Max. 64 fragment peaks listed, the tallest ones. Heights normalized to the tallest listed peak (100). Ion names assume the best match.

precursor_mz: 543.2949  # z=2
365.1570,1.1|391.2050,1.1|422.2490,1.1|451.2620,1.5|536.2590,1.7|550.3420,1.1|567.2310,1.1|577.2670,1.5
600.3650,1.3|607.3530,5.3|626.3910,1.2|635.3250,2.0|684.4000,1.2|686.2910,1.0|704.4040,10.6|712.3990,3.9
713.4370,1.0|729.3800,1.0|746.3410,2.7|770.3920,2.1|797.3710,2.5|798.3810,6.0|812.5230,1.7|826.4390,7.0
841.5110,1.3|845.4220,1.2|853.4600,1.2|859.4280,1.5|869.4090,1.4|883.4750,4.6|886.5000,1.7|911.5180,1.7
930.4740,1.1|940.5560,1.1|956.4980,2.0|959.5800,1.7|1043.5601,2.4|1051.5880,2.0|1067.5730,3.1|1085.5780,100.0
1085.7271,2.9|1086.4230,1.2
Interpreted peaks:
- 451.2620: y3
- 550.3420: y4
- 607.3530: y5
- 704.4040: y6
- 536.2590: b5
- 635.3250: b6
- 798.3810: b7
- 422.2490: y7-NH3++
- 365.1570: b3-NH3
- 770.3920: a7
- 1085.5780: precursor
Candidates, best first:
* (pyro)-QNRPGVYIR: almost certain
Modified residues: cyclisation to pyroglutamate on the N-terminus
Formula: C48H76N16O13
Precursor mass error: -2.3 ppm
Backbone bonds with an ion: 5 of 8
Measured neutral mass: 1084.575 Da

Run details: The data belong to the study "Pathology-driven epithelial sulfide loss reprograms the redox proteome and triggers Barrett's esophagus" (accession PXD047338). Organism(s): Homo sapiens. Sample conditions: material: esophageal biopsy. Peptides were generated by digestion with trypsin. Note that the instrument was timsTOF Pro 2.